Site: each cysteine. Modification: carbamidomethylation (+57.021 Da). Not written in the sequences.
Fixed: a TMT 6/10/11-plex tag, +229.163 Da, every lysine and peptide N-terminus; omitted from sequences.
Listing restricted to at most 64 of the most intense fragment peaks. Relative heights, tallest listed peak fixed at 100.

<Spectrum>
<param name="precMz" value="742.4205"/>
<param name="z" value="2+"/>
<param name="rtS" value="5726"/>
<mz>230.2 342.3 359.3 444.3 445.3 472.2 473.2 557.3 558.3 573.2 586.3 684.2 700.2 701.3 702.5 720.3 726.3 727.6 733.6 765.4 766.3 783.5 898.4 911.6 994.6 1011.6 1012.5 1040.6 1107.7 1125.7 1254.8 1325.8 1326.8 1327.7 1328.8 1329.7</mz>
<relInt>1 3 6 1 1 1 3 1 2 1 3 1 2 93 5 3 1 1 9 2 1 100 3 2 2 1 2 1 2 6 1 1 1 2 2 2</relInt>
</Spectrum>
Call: ENIDPITIPSR
ID confidence: secure
Modified residues: only the fixed ones
Monoisotopic mass: 1482.8245 Da
Precursor error: +1.3 ppm
Intensity explained: 82%
Precursor neutral mass: 1482.826 Da
Residues the ladder does not order: E1-N2, P5-I6, T7-R11
Fragment ions:
y3-NH3+ 342.3
b2+ 473.2
a3+ 558.3
b3+ 586.3
b4+ 701.3
b4+ M+1 702.5
parent-H2O++ 733.6
y7+ 783.5
y8+ 898.4
b6+ 911.6

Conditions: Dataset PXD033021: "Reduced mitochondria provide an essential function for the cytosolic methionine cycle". Organism of origin: Paratrimastix pyriformis. Recorded for this sample: material: cells; tmt channels: differential centrifugation subcellular fractions (LOPIT). Digest: trypsin. Data were collected with CID fragmentation on Orbitrap Fusion. Fragment tolerance: 0.5 m/z.